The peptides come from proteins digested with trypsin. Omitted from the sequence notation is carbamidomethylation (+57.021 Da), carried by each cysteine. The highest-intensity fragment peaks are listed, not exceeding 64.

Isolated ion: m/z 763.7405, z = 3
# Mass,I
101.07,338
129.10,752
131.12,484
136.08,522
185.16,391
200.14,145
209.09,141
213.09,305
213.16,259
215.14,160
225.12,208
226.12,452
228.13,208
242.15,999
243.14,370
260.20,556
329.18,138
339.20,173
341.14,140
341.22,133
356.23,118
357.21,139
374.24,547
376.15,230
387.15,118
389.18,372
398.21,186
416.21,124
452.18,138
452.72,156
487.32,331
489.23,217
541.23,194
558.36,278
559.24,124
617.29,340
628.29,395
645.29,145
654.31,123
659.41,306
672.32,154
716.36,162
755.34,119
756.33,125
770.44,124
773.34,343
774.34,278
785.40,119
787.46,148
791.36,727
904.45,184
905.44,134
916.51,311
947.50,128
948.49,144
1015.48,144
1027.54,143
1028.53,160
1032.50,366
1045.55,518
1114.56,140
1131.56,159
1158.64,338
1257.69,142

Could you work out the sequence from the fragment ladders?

Precursor (3+) at m/z 763.7405: neutral mass 2288.200 Da.

y ions: C-terminus first, starting mass water plus a proton (19.018):
y2 260.20: +241.18 = possibly K + L/I (order not shown)
y3 374.24: +114.04 = N
y4 487.32: +113.08 = L/I
y5 558.36: +71.04 = A
y6 659.41: +101.05 = T
y7 787.46: +128.05 = Q
y8 916.51: +129.05 = E
y9 1045.55: +129.04 = E
y10 1158.64: +113.09 = L/I
y11 1257.69: +99.05 = V
Step from the last y ion to MH+: 1031.52 = unidentified residues

b ions in order from the N-terminus, measured from a proton (1.007):
b2 242.15: +241.14 = possibly L/I + Q (order not shown)
b3 329.18: +87.03 = S
b4 416.21: +87.03 = S
b6 628.29: +212.08 = possibly D + P (order not shown)
b7 791.36: +163.07 = Y
b8 904.45: +113.09 = L/I
b9 1032.50: +128.05 = Q
b10 1131.56: +99.06 = V

Reading, N- to C-terminus: {241.14}SS{212.08}YLQVLEEQTALN{241.18} (unresolved stretches are given as masses). L is written for L/I.

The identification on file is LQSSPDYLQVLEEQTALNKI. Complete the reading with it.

LQ accounts for the 241.14 gap (calc. 241.143).
PD accounts for the 212.08 gap (calc. 212.080).
KI accounts for the 241.18 gap (calc. 241.179).
Whole peptide: calculated 2288.190 Da, measured 2288.200.

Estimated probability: 99%
Explained peaks:
y2	260.20
y3	374.24
y4	487.32
y5	558.36
y6	659.41
y7	787.46
y8	916.51
y9	1045.55
y10	1158.64
y11	1257.69
b2	242.15
b3	329.18
b4	416.21
b6	628.29
b7	791.36
b8	904.45
b9	1032.50
b10	1131.56
y3-H2O	356.23
y3-NH3	357.21
y7-NH3	770.44
y9-H2O	1027.54
y9-NH3	1028.53
b2-NH3	225.12
b4-H2O	398.21
b7-H2O	773.34
b7-NH3	774.34
b9-NH3	1015.48
int(VL-CO)	185.16
int(QV-CO)	200.14
int(PD)	213.09
int(VL)	213.16
int(QV)	228.13
int(NK)	243.14
int(LQV)	341.22
int(PDY)	376.15
int(EEQ)	387.15
int(PDYL)	489.23
int(PDYLQ)	617.29
int(PDYLQV)	716.36
imm(Q)	101.07
imm(Y)	136.08